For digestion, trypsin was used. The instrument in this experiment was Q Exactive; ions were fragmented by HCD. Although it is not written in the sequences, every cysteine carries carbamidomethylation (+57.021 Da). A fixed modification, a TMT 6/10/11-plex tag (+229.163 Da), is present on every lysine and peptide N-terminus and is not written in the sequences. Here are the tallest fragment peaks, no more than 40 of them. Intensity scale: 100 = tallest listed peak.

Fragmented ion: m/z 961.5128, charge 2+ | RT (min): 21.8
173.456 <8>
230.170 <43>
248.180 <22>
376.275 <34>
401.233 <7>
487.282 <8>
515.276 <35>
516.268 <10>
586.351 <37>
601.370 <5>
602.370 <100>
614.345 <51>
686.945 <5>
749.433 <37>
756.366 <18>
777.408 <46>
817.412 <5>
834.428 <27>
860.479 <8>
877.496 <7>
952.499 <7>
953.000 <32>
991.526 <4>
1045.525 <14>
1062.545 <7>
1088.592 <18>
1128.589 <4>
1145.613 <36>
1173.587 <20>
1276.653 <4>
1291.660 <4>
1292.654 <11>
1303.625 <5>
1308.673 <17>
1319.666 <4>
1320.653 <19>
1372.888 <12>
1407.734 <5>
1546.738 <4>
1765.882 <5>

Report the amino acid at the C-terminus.
Lysine (K)

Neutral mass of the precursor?
In daltons, 1921.011, from (m/z − 1.00728) × 2.

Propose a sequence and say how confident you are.
GNNVYGPNQFPEK, probability 99%

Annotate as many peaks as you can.
230.170 intact tag; 376.275 y1; 401.233 b2; 487.282 a3; 515.276 b3; 586.351 a4; 602.370 y3; 614.345 b4; 749.433 y4; 777.408 b5; 834.428 b6; 877.496 y5; 952.499 precursor-H2O++; 953.000 precursor-NH3++; 1045.525 b8; 1088.592 y7; 1128.589 y8-NH3; 1145.613 y8; 1173.587 b9; 1291.660 y9-NH3; 1292.654 a10; 1303.625 b10-NH3; 1308.673 y9; 1320.653 b10; 1407.734 y10; 1546.738 b12

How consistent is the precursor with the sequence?
The theoretical value, m/z 961.5123, yields a relative error of +0.6 ppm.

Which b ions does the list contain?
b2, b3, b4, b5, b6, b8, b9, b10 and b12.

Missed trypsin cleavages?
None were missed.